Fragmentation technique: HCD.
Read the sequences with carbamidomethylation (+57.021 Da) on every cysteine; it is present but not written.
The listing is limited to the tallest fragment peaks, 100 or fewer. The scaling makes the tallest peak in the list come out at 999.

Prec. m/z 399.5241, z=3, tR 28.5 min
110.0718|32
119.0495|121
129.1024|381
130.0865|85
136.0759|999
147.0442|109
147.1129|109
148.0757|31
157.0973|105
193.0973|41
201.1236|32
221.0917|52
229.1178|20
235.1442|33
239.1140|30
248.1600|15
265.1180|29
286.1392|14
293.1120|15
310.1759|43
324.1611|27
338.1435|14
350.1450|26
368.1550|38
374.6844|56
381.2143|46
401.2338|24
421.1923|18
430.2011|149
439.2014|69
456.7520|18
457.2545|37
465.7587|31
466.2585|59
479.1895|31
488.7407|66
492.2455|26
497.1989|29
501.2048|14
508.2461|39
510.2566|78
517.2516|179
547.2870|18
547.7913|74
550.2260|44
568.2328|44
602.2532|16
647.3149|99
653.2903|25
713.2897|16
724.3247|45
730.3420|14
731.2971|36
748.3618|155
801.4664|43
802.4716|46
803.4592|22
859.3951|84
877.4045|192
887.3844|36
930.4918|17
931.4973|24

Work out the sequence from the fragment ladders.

Precursor m/z = 399.5241, charge = 3+, neutral mass = 1195.550 Da.

y ladder, read from the C-terminal end, beginning with water plus a proton (19.018):
y1 147.1129: +128.0951 = K
y2 310.1759: +163.0630 = Y
y3 381.2143: +71.0384 = A
y4 510.2566: +129.0423 = E
y5 647.3149: +137.0583 = H
y6 748.3618: +101.0469 = T
y7 877.4045: +129.0427 = E
Gap between the last y ion and the whole peptide (MH+): 319.15 = a gap (could be R + Y, in either order)

From the N-terminus, the b series, with one proton (1.007) as its origin:
b2 221.0917: +220.0844 = a gap (could be G + Y, in either order)
b ion 887.3844: +666.2927 = a gap, left open
Last b -> MH+ - H2O (whole peptide): 291.16 = a gap (could be K + Y, in either order)

Given the precursor mass, the b ion at 221.0917 and the y ion at 877.4045 break bonds that are 99.07 apart: V

Reading, N- to C-terminus: [220.0844 Da]VETHEAYK (unresolved stretches are given as masses).

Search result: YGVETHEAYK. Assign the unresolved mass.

YG weighs 220.085, for the gap of 220.0844.
Its calculated mass is 1195.551 Da, and the precursor gives 1195.550.

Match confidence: 99%
Peak labels:
147.1129  y1
310.1759  y2
381.2143  y3
510.2566  y4
647.3149  y5
324.1611  y5^2+
748.3618  y6
374.6844  y6^2+
877.4045  y7
439.2014  y7^2+
488.7407  y8^2+
517.2516  y9^2+
221.0917  b2
887.3844  b8
129.1024  y1-H2O
130.0865  y1-NH3
492.2455  y4-H2O
859.3951  y7-H2O
430.2011  y7-H2O^2+
508.2461  y9-H2O^2+
193.0973  a2
157.0973  internal GV
201.1236  internal VE-CO
229.1178  internal VE
239.1140  internal TH
286.1392  internal GVE
338.1435  internal HEA
350.1450  internal ETH-H2O
368.1550  internal ETH
497.1989  internal ETHE
110.0718  imm(H)
136.0759  imm(Y)